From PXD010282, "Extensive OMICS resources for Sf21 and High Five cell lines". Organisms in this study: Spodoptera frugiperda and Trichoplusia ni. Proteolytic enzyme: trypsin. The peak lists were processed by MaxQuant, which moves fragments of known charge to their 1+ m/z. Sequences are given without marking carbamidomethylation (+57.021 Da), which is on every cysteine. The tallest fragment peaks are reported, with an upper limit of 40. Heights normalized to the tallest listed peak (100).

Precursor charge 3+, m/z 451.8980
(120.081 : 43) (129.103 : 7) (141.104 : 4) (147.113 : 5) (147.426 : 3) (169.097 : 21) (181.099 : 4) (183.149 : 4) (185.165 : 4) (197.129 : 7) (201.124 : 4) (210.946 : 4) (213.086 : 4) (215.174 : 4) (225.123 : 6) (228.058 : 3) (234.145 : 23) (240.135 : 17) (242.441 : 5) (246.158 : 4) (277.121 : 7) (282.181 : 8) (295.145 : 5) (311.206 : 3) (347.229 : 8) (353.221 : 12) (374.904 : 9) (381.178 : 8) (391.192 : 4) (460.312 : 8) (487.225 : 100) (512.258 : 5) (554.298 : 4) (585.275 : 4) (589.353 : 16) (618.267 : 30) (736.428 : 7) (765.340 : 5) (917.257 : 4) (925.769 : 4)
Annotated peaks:
y1: 147.113
y2: 234.145
y3: 347.229
y4: 460.312
y5: 589.353
y6: 736.428
b5: 487.225
b6: 618.267
b7: 765.340
y1-H2O: 129.103
LS internal: 201.124
FE internal: 277.121
F immonium: 120.081
Rank 1: RGSADMFELLSK
Estimated confidence: secure
Chemical formula: C58H96N16O19S | Monoisotopic mass: 1352.6758 Da | Precursor mass error: -2.7 ppm | Matched intensity: 61% | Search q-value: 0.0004 | From protein: DNA replication licensing factor MCM3 (LOC113493407, A0A7E5VFW3) | Taxon: Trichoplusia ni | Order not fixed by the main ion series: R1-D5